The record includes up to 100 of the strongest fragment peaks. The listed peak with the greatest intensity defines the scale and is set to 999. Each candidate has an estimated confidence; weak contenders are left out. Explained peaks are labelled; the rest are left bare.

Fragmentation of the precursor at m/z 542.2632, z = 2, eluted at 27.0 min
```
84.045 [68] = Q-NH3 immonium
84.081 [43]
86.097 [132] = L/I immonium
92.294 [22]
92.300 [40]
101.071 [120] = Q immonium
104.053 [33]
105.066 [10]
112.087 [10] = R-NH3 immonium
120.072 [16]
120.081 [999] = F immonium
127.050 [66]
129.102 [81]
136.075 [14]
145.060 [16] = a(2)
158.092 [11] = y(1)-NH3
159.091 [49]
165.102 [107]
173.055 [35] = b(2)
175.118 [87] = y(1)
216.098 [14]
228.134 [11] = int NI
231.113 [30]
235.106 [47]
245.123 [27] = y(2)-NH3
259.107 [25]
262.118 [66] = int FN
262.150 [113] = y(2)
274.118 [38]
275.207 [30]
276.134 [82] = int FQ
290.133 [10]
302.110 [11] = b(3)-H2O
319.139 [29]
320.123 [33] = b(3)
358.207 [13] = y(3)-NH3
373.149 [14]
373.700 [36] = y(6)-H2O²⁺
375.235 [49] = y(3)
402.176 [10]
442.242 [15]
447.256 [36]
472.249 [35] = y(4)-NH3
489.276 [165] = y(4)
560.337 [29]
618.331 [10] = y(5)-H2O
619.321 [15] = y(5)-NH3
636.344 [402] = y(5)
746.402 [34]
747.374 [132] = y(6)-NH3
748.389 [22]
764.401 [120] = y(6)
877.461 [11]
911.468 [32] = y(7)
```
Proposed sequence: GDFQFNISR, probability 99%
Elemental formula: C48H70N14O15
Precursor error: -2.5 ppm
Intensity explained: 76%
Bonds covered: 7 of 8
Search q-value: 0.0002
Measured neutral mass: 1082.512 Da
Order taken from the database: G1-D2

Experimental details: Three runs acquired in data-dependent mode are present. Protease for the digest: trypsin. Precursor fragmentation: HCD.